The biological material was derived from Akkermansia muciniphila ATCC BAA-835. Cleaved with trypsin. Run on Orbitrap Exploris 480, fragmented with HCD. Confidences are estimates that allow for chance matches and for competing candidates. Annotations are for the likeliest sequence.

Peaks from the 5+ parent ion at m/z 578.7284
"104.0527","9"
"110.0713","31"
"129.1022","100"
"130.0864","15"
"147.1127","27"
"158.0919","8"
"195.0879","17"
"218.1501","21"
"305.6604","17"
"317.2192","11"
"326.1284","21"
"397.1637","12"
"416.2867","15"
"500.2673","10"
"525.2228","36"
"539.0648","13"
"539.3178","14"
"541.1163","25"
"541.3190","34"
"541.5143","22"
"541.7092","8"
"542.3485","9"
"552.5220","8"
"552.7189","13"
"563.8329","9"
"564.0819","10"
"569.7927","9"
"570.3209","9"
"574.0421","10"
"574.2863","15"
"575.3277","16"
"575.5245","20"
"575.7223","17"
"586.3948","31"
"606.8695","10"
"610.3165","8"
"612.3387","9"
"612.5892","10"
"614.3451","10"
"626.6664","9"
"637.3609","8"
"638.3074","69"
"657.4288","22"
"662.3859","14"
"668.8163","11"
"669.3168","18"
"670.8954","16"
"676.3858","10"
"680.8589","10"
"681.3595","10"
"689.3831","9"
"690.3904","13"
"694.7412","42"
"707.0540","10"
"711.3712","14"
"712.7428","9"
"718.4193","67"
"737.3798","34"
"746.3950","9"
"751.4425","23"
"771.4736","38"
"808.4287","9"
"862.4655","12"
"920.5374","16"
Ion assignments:
Imm-M: 104.05
Imm-H: 110.07
y1-H2O: 129.10
y1-NH3: 130.09
y1: 147.11
int(GH): 195.09
y2: 218.15
y3: 317.22
b3: 326.13
b4: 397.16
y4: 416.29
b6: 525.22
y29^5: 541.12
y29^5 13C: 541.32
y11++: 542.35
y30^5: 552.52
y30^5 13C: 552.72
prec-NH3^5: 575.33
prec-NH3^5 13C: 575.52
prec-NH3^5 13C2: 575.72
y6: 586.39
y12++: 606.87
a7: 610.32
b21+++: 626.67
b7: 638.31
y7: 657.43
y13-NH3++: 662.39
y13++: 670.90
y22+++: 694.74
b23+++: 707.05
b17++: 711.37
y23+++: 718.42
b8: 737.38
y24+++: 751.44
y8: 771.47
y19++: 920.54
Sequences that fit: {"MGHAGAIVAGGKGTAAAKQEALKNAGIVVAK": 0.99}
Formula: C125H217N39O37S; Explained intensity: 74%; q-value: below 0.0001; Protein: Succinate--CoA ligase [ADP-forming] subunit alpha (sucD, B2UMH4); Location: 247-277; Organism: Akkermansia muciniphila; Residues the ladder does not order: G5-A6, G10-K12, G13-A17, L22-K23, G26-I27